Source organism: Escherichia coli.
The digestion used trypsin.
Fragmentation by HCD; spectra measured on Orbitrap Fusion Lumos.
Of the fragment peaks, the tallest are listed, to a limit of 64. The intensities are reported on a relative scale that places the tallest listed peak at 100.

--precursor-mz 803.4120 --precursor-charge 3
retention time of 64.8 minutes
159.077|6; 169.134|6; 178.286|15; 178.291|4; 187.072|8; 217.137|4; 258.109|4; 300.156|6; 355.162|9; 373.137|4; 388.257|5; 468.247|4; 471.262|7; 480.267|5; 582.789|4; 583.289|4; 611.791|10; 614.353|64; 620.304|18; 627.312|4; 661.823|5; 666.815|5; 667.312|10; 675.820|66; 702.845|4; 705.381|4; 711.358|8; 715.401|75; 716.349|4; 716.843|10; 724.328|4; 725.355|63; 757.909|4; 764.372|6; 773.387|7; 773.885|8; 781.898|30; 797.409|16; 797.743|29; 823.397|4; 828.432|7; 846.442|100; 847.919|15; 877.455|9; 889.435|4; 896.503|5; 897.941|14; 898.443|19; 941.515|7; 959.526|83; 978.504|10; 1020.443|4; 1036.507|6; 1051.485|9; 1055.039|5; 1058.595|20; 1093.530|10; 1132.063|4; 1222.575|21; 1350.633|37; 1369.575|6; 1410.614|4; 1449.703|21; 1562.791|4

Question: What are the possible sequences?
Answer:
1. DALNNVHITDEQVLMTPEQLK (0.99)

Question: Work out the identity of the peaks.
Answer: 388.26 (y3), 614.35 (y5), 715.40 (y6), 846.44 (y7), 959.53 (y8), 480.27 (y8++), 1058.60 (y9), 1055.04 (y18++), 187.07 (b2), 300.16 (b3), 627.31 (b6), 764.37 (b7), 877.46 (b8), 978.50 (b9), 1093.53 (b10), 1222.58 (b11), 611.79 (b11++), 1350.63 (b12), 675.82 (b12++), 1449.70 (b13), 725.36 (b13++), 1562.79 (b14), 781.90 (b14++), 897.94 (b16++), 828.43 (y7-H2O), 941.52 (y8-H2O), 471.26 (y8-H2O++), 666.82 (b12-H2O++), 667.31 (b12-NH3++), 716.35 (b13-H2O++), 716.84 (b13-NH3++), 773.39 (b14-NH3++), 889.44 (b16-NH3++), 159.08 (a2), 797.41 (precursor-H2O+++), 797.74 (precursor-NH3+++), 258.11 (internal EQ), 355.16 (internal PEQ), 373.14 (internal DEQ), 468.25 (internal PEQL), 773.89 (b14-NH3++ 13C), 898.44 (b16++ 13C)

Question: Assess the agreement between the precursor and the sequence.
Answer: Against the calculated m/z of 803.4091, the error is +3.7 ppm.